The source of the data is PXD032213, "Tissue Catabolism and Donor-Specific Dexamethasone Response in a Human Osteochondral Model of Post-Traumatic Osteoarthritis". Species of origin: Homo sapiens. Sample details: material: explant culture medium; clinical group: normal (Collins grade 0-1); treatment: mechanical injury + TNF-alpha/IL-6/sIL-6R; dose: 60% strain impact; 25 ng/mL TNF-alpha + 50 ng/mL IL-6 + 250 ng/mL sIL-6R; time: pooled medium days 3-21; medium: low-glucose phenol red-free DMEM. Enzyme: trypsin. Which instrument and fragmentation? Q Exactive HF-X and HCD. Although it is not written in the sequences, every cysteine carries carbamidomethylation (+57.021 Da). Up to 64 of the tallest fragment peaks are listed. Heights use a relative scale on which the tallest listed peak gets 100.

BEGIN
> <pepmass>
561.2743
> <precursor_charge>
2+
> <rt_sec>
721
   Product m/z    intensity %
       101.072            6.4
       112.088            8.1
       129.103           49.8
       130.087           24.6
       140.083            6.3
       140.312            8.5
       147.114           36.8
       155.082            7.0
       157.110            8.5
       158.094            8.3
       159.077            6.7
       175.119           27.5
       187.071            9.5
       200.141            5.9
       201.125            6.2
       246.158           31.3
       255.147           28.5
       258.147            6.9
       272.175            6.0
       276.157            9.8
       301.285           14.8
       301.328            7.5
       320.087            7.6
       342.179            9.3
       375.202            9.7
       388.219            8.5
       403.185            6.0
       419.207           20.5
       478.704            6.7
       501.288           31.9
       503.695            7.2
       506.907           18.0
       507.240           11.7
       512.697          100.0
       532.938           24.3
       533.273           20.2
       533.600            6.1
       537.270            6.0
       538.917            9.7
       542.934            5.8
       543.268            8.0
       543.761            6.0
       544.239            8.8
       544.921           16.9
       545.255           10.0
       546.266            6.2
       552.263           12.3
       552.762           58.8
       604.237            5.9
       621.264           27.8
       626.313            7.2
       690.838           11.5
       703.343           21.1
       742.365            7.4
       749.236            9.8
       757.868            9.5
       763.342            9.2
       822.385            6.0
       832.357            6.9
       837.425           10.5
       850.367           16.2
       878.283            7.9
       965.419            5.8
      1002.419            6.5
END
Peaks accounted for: y1 +R at 175.119; y2 +P at 272.175; y7 at 703.343; y9 +FD at 965.419; b3 +RFD at 419.207; b5 +SD at 621.264; b7 +AA at 763.342; b8 +S at 850.367; y1-H2O at 157.110; y1-NH3 at 158.094; y2-NH3 at 255.147; y3-NH3 at 342.179; b5-NH3 at 604.237; b8-H2O at 832.357; p-H2O++ at 552.263; p-NH3++ at 552.762; Imm-R-NH3 at 112.088
Best hit: RFDSDAASPR, probability 0.99
Formula: C46H72N16O17
Calculated mass: 1120.5261 Da
Error: +7.0 ppm
Cleavages seen: 6 of 9
Neutral mass: 1120.534 Da
Specificity: one end was not made by the enzyme
Stretches of unproven order: F2-D3, S4-D5